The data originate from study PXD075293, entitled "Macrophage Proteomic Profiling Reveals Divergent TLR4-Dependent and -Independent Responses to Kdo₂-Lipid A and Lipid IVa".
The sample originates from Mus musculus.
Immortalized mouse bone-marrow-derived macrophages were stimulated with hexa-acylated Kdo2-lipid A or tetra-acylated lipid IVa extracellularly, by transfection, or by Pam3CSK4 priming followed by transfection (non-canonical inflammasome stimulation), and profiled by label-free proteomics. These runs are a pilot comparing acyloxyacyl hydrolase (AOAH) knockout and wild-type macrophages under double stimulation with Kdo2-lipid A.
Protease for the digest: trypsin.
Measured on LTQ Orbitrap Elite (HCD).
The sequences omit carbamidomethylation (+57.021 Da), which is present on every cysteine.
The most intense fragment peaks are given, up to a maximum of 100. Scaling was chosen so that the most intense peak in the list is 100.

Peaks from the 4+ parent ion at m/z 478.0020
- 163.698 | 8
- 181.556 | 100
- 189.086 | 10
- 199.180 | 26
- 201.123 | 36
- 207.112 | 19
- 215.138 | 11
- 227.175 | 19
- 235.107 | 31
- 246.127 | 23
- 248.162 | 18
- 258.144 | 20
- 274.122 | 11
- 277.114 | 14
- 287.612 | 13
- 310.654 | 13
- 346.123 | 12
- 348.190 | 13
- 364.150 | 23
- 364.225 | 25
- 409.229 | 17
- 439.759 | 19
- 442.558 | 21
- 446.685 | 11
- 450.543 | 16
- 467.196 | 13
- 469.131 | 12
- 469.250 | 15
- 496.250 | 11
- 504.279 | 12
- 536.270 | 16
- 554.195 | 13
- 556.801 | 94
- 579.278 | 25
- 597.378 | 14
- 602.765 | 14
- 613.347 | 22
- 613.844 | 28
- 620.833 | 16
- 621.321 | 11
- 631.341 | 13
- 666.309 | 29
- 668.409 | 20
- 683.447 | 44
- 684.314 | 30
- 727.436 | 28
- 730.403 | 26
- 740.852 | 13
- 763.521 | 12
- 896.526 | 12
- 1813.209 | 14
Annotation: 248.162 is y2 | 277.114 is b5-H2O++ | 346.123 is SEE internal | 409.229 is y11+++ | 439.759 is y8-H2O++ | 504.279 is y9-H2O++ | 554.195 is b5-NH3 | 556.801 is y10++ | 597.378 is y5 | 613.347 is y11++ | 613.844 is y11++ 13C | 666.309 is b6-H2O | 668.409 is y6 | 684.314 is b6 | 896.526 is y8
Assignment: QHM(+15.99)GTLLSEEVAHVLTK
Confidence: 90%
Mods: oxidation on M3; Chemical formula: C82H137N23O27S; Calculated monoisotopic mass: 1907.9775 Da; Intensity explained: 33%; Bond coverage: 6 of 16; Neutral mass: 1907.979 Da; Residues the ladder does not order: Q1-L6, S8-E9, E10-V11, H13-L15, T16-K17